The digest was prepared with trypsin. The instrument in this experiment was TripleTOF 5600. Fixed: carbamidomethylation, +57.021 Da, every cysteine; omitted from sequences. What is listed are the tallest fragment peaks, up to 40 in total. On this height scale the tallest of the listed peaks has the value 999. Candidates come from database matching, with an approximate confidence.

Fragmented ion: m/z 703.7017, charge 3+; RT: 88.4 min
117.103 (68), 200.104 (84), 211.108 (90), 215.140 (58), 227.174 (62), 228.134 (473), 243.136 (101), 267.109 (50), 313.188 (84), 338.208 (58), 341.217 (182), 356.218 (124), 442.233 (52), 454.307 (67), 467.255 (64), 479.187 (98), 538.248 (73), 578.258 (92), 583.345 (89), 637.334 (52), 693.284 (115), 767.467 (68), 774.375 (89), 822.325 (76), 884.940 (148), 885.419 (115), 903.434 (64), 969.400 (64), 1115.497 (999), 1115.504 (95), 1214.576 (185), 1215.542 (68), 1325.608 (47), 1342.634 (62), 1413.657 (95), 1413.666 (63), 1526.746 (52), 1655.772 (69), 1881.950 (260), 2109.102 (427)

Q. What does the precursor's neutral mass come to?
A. 2108.083 Da [(m/z − 1.00728) × 3].

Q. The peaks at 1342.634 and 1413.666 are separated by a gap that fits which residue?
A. The interval measures 71.032 and matches alanine (A), residue mass 71.037.

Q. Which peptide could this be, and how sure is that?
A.
  VQLLEIAQVPDEHVDEFK | 99%

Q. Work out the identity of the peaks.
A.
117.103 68 unknown
200.104 84 int AQ
211.108 90 b2-NH3
215.140 58 int LE-CO
227.174 62 int LL
228.134 473 b2
243.136 101 int LE
267.109 50 int EH
313.188 84 int IAQ
338.208 58 int LLE-H2O
341.217 182 b3
356.218 124 int LLE
442.233 52 unknown
454.307 67 b4
467.255 64 unknown
479.187 98 int PDEH
538.248 73 y4
578.258 92 int PDEHV
583.345 89 b5
637.334 52 unknown
693.284 115 int PDEHVD
767.467 68 b7
774.375 89 y6
822.325 76 unknown
884.940 148 y15 2+
885.419 115 y7-H2O
903.434 64 y7
969.400 64 unknown
1115.497 999 y9
1115.504 95 unknown
1214.576 185 y10
1215.542 68 unknown
1325.608 47 y11-NH3
1342.634 62 y11
1413.657 95 unknown
1413.666 63 y12
1526.746 52 y13
1655.772 69 y14
1881.950 260 y16
2109.102 427 unknown

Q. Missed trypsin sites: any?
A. The peptide contains none.

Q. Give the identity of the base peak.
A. You are looking at y9 at m/z 1115.497, which corresponds to the last 9 residues (PDEHVDEFK), charge 1+.

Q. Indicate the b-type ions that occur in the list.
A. b2, b3, b4, b5 and b7.

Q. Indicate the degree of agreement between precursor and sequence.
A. Theory gives m/z 703.7003; the error is then +2.0 ppm.